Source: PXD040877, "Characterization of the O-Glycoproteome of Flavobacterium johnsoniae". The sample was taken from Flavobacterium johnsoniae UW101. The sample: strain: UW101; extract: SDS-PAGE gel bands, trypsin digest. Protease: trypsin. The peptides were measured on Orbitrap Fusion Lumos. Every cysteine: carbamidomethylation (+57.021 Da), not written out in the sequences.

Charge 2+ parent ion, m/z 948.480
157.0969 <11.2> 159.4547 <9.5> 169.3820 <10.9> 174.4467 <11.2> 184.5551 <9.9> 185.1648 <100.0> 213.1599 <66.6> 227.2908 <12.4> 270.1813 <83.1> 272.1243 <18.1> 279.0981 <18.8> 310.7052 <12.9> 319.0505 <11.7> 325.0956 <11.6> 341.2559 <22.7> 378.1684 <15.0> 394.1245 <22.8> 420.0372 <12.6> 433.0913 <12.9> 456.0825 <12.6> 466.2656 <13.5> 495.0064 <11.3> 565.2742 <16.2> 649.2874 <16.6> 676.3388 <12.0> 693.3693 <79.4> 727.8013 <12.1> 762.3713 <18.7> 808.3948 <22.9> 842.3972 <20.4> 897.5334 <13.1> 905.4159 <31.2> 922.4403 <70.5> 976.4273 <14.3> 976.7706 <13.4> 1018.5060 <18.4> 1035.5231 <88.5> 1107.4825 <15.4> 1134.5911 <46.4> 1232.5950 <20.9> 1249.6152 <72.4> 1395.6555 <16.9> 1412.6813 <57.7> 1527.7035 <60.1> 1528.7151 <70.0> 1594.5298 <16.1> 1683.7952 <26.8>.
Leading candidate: LVGVDYDVINDFRENK 99%
PTMs: none
Calculated mass: 1894.9425 Da
Share of listed intensity explained: 79%
From protein: Uncharacterized protein (Fjoh_0601, A5FMD1)
Species: Flavobacterium johnsoniae
Residues the ladder does not order: L1-V2, F12-K16
Labelled peaks: 157.0969 int VG | 185.1648 a2+ | 213.1599 b2+ | 270.1813 b3+ | 272.1243 int GVD | 279.0981 int DY | 378.1684 int VDY | 394.1245 int DYD | 466.2656 b5-H2O+ | 676.3388 y5-NH3+ | 693.3693 y5+ | 762.3713 b7+ | 808.3948 y6+ | 842.3972 y14++ | 905.4159 y7-NH3+ | 922.4403 y7+ | 1018.5060 y8-NH3+ | 1035.5231 y8+ | 1134.5911 y9+ | 1232.5950 y10-NH3+ | 1249.6152 y10+ | 1395.6555 y11-NH3+ | 1412.6813 y11+ | 1527.7035 y12+ | 1528.7151 y12+ 13C | 1683.7952 y14+